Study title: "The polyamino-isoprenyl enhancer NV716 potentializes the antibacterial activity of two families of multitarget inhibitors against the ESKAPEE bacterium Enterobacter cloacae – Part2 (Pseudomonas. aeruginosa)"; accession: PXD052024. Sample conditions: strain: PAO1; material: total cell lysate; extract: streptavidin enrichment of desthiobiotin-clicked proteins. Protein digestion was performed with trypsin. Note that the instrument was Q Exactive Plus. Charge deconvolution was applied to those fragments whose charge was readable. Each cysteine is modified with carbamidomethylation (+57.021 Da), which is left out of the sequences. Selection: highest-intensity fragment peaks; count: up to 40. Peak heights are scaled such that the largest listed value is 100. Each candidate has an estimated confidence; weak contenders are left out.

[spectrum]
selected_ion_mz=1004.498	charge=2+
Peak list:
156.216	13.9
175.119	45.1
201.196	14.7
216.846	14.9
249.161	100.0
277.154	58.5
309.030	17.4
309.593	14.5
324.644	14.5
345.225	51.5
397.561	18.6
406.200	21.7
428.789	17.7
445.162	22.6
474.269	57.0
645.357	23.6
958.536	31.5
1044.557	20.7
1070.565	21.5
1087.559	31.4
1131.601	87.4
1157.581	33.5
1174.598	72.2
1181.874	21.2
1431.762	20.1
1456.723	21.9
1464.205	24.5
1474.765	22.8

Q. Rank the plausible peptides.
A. YLEEGELSEAEIK(+43.01)EGLR (0.90)

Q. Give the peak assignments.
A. y1 175.119; a2 249.161; b2 277.154; y3 345.225; b3 406.200; internal EEGE 445.162; y4 474.269; y5 645.357; y8 958.536; y9-NH3 1070.565; y9 1087.559; y10-NH3 1157.581; y10 1174.598; y13-NH3 1456.723

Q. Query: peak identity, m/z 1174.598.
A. mz=1174.598; ion=y10; description=the last 10 residues (SEAEIKEGLR), charge 1+

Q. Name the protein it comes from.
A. Elongation factor G 1 (fusA, Q9HWD2), residues 237 to 253.